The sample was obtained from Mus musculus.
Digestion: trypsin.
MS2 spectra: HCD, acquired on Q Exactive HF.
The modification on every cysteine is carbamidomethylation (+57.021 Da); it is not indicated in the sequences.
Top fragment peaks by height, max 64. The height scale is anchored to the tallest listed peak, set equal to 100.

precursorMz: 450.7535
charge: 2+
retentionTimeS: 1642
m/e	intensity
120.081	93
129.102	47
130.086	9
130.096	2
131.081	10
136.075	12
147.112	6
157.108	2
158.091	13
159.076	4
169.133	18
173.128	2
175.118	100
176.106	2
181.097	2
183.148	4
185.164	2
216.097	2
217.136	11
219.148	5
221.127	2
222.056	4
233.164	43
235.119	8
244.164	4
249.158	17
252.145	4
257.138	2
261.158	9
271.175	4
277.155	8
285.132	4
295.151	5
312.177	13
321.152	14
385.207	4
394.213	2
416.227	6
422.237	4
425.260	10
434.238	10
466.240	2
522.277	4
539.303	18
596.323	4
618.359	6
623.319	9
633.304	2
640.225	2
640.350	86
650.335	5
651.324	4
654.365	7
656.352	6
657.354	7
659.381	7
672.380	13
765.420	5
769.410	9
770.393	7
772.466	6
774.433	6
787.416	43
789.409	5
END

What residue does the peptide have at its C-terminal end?
Arginine, i.e. R.

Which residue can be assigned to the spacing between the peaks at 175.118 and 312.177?
The gap amounts to 137.059; the matching residue is histidine (H) at residue mass 137.059.

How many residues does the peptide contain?
A total of 7 residues.

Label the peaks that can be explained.
F immonium = 120.081, y1-H2O = 157.108, y1-NH3 = 158.091, y1 = 175.118, TN internal = 216.097, a2 = 233.164, b2 = 261.158, y2-NH3 = 295.151, y2 = 312.177, y6-H2O^2 = 385.207, y6^2 = 394.213, y3 = 425.260, TNLH internal = 466.240, y4-NH3 = 522.277, y4 = 539.303, y5-NH3 = 623.319, y5 = 640.350, y6-H2O = 769.410, y6-NH3 = 770.393, y6 = 787.416

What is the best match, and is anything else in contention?
IFTNLHR
Conf.: firm
Close rivals: none close

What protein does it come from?
Phosphatidylinositol transfer protein beta isoform (Pitpnb, P53811), residues 220 to 226.

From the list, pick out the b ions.
b2.

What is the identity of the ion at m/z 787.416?
The peak at m/z 787.416 belongs to y6, i.e. the last 6 residues (FTNLHR), charge 1+.